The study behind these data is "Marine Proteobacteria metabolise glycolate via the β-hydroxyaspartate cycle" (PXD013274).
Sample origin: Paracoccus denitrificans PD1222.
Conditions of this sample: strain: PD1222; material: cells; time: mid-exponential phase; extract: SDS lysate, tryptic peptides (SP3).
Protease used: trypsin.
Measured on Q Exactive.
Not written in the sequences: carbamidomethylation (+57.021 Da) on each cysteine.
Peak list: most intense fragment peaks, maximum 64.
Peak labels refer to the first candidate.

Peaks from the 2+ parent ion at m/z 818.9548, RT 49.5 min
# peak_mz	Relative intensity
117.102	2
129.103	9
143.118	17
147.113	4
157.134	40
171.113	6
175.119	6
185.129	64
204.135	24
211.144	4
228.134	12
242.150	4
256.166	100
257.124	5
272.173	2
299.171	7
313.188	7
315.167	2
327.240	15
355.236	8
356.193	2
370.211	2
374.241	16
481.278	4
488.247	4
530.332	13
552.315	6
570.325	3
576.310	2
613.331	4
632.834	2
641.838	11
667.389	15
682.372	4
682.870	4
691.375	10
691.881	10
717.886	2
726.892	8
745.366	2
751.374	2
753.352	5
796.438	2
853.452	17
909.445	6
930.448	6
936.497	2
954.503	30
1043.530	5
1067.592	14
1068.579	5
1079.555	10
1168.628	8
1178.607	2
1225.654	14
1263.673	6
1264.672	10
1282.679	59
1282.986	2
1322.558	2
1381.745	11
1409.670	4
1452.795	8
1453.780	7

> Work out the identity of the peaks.
256.166 (b3); 185.129 (b2); 1282.679 (y14); 157.134 (a2); 954.503 (y10); 204.135 (y2); 143.118 (int(AV-CO)); 853.452 (y9); 374.241 (y4); 667.389 (y7); 327.240 (a4); 1225.654 (y13); 1067.592 (y11); 530.332 (y6); 228.134 (int(AVG)); 1381.745 (y15); 641.838 (y14²⁺); 1264.672 (y14-H2O); 691.881 (y15²⁺ 13C); 691.375 (y15²⁺); 129.103 (y1-H2O); 1168.628 (y12); 1452.795 (y16); 355.236 (b4); 726.892 (y16²⁺); 552.315 (b7-H2O); 171.113 (int(AV)); 1263.673 (b14); 613.331 (y13²⁺); 147.113 (y1); 682.870 (y15-NH3²⁺); 682.372 (y15-H2O²⁺); 570.325 (b7); 576.310 (y12-NH3²⁺); 315.167 (int(VGGT)); 936.497 (y10-H2O); 632.834 (y14-H2O²⁺); 717.886 (y16-H2O²⁺); 796.438 (y8)

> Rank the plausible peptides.
AIAVGGTITGEHGVGIGK
Match confidence: 99%

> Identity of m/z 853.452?
m/z 853.452 is identified as y9, representing the last 9 residues (GEHGVGIGK), charge 1+.

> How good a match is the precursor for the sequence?
Expected m/z 818.9545; deviation +0.4 ppm.

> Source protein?
D-lactate dehydrogenase (cytochrome) (Pden_2187, A1B435), residues 404 to 421.

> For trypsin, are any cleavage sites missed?
There are none.